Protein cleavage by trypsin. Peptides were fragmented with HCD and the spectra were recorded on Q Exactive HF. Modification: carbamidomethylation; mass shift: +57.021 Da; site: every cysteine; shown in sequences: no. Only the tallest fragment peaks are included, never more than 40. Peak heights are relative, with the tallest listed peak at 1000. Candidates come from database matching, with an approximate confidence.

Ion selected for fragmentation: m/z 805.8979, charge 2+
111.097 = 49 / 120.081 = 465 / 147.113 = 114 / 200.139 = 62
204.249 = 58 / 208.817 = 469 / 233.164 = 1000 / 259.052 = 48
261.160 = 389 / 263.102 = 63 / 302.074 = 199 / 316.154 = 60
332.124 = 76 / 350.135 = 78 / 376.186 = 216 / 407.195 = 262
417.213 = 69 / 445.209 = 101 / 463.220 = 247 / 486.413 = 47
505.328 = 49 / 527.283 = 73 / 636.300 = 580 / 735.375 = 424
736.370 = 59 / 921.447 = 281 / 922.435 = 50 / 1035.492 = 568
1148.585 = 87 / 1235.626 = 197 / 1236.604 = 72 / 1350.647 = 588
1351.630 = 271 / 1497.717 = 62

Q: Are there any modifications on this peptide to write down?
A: The answer is no.

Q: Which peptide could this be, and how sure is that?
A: IFDSLNWVTQMEK
Match confidence: almost certain, 99%

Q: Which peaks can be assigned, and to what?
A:
| m/z | ion |
|---|---|
| 147.113 | y1 |
| 407.195 | y3 |
| 636.300 | y5 |
| 735.375 | y6 |
| 921.447 | y7 |
| 1035.492 | y8 |
| 1148.585 | y9 |
| 1235.626 | y10 |
| 1350.647 | y11 |
| 1497.717 | y12 |
| 261.160 | b2 |
| 376.186 | b3 |
| 463.220 | b4 |
| 445.209 | b4-H2O |
| 233.164 | a2 |
| 263.102 | int(FD) |
| 316.154 | int(DSL) |
| 332.124 | int(FDS-H2O) |
| 350.135 | int(FDS) |
| 120.081 | imm(F) |

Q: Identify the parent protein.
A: Pyruvate carboxylase (BSQ49_07335, A0A3Q8CDK1, Liquorilactobacillus hordei), residues 640 to 652.

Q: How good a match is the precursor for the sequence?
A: Theoretical m/z = 805.8978, thus error = +0.1 ppm.

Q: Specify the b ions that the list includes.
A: b2, b3 and b4.